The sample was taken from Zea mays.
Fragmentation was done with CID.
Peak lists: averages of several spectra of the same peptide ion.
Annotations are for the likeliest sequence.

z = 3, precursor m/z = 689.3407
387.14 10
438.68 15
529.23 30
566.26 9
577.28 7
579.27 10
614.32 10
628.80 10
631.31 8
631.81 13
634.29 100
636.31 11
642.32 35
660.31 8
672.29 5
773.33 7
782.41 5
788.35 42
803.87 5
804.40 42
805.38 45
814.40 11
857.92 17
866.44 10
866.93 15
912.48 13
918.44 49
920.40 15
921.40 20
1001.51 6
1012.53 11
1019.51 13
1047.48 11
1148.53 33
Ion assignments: 577.28 = y5; 634.29 = y6; 804.40 = y8; 1047.48 = y10; 631.31 = y12²⁺; 866.44 = y16²⁺; 529.23 = b5; 642.32 = b6; 805.38 = b7; 918.44 = b8; 1019.51 = b9; 1148.53 = b10; 566.26 = y11-NH3²⁺; 857.92 = y16-NH3²⁺; 788.35 = b7-NH3; 1001.51 = b9-H2O; 614.32 = a6; 387.14 = int. GDVD; 866.93 = y16²⁺ 13C
Peptide: YGNPPIYITENGIGDVDTK
Estimated confidence: medium, 65%
Runners-up: YGNPPIYITENGIGDIDSK - very low, 25%